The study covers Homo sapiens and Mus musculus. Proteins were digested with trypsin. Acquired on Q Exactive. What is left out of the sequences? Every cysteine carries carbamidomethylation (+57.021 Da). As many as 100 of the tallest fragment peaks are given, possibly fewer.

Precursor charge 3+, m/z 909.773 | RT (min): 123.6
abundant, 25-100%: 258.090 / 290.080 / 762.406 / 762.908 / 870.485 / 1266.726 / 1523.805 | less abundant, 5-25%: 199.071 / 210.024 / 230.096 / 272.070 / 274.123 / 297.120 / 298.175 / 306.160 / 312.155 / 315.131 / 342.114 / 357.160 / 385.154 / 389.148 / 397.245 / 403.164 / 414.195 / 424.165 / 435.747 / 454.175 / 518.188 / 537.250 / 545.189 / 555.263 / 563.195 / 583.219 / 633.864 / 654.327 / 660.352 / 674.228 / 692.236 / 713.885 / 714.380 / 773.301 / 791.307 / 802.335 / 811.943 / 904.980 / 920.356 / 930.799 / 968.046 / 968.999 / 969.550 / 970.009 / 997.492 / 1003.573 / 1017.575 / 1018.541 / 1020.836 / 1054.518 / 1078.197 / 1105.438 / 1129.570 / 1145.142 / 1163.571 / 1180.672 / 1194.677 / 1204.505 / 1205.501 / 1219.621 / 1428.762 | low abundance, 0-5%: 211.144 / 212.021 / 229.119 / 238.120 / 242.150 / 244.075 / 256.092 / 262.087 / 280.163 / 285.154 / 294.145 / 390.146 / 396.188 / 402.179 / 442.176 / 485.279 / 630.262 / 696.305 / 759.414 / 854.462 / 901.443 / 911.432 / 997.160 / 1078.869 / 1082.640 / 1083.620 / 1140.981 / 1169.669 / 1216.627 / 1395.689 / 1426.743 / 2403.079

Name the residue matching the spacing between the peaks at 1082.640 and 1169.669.
The spacing comes out at 87.029. That corresponds to serine (S), residue mass 87.032.

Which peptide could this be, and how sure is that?
ECICEVEGQVPCPSLVPLPKEMR, confident, 99%

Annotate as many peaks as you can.
211.144  internal PL
229.119  internal EV
230.096  internal PC-CO
258.090  internal PC
262.087  a2
272.070  b2-H2O
274.123  internal CI
280.163  internal PSL-H2O
285.154  internal GQV
290.080  b2
297.120  internal EGQ-H2O
298.175  internal PSL
306.160  y2
315.131  internal EGQ
357.160  internal VPC
385.154  b3-H2O
389.148  internal CEV
397.245  internal PSLV
403.164  b3
414.195  internal VEGQ
435.747  y7^2+
442.176  internal PCPS
485.279  y8^2+
518.188  internal CEVE
545.189  b4-H2O
555.263  internal PCPSL
563.195  b4
633.864  y11^2+
654.327  internal PCPSLV
660.352  y5
674.228  b5-H2O
692.236  b5
713.885  y12^2+
714.380  y12^2+ isotope
762.406  y13^2+
762.908  y13^2+ isotope
773.301  b6-H2O
791.307  b6
811.943  y14^2+
870.485  y7
920.356  b7
968.999  y17^2+
969.550  y8
1018.541  y18^2+
1082.640  y9
1105.438  b9
1169.669  y10
1204.505  b10
1205.501  b10 isotope
1219.621  y21^2+
1266.726  y11
1426.743  y12
1523.805  y13

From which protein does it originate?
Small ribosomal subunit protein mS25 (MRPS25, P82663, Homo sapiens), residues 138 to 160.